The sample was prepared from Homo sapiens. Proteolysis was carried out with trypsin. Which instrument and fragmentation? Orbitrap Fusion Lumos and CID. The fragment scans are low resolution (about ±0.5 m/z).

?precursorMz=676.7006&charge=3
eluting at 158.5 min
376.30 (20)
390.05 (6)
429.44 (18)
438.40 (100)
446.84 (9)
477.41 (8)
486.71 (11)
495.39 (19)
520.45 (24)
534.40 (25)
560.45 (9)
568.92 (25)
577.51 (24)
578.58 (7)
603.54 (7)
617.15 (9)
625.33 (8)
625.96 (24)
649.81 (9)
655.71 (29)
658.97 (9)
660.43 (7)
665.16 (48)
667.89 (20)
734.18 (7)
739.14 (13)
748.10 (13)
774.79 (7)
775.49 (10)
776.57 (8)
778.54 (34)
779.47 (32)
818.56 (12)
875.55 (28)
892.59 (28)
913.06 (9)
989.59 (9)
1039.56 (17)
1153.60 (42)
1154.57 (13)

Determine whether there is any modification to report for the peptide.
Affirmative: a TMT 6/10/11-plex tag on the N-terminus, oxidation on M7 and a TMT 6/10/11-plex tag on K14.

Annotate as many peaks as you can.
y1 +K(+229.16) = 376.30 | y2 +T = 477.41 | y3 +G = 534.40 | y5 +PF = 778.54 | y6 +P = 875.55 | y6²⁺ = 438.40 | y7 +N = 989.59 | y7²⁺ = 495.39 | y8²⁺ +M(+15.99) = 568.92 | y9²⁺ +I = 625.33 | b6 = 892.59 | b6²⁺ = 446.84 | b7 +M(+15.99) = 1039.56 | b7²⁺ = 520.45 | b8 +N = 1153.60 | b8²⁺ = 577.51 | b11²⁺ +PPF = 748.10 | b11-H2O²⁺ = 739.14 | b8 M+1 = 1154.57

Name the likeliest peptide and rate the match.
* (+229.16)-SFDTVIM(+15.99)NPPFGTK(+229.16) | 0.99

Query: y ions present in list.
y1, y2, y3, y5, y6, y7, y8 and y9.

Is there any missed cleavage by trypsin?
Missed cleavages: none.